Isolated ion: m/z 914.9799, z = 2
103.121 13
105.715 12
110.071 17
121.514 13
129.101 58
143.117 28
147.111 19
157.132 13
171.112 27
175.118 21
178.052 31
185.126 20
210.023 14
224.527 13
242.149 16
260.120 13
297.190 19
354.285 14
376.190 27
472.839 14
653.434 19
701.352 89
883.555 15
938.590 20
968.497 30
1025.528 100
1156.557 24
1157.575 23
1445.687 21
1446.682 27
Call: KAALSTTMGPGIPLDSNR (confidence 0.90)
Formula: C77H133N23O26S | Calculated monoisotopic mass: 1827.9513 Da | Share of listed intensity explained: 56% | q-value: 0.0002 | Protein: Large ribosomal subunit protein uL1 (rplA, P48950) | Neutral mass: 1827.945 Da | Order not shown by the fragments: K1-L4, S5-T7, P10-I12, P13-D15, S16-N17
Fragment matches: [(143.117, "int(GI-CO)"), (157.132, "int(AL-CO)"), (171.112, "int(GI)"), (175.118, "y1"), (185.126, "int(AL)"), (376.190, "y3"), (701.352, "y6"), (968.497, "y9"), (1025.528, "y10"), (1156.557, "y11"), (1445.687, "y14"), (1446.682, "y14 13C")]

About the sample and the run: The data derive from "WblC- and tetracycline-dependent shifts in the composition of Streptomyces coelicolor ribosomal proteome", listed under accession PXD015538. This one is from Streptomyces coelicolor A3(2). Experimental condition: strain: A3(2); material: 70S ribosome fraction; genotype: wild type; treatment: untreated. Digestion was done with trypsin. The peptide ions were fragmented by HCD; the mass spectrometer was Q Exactive.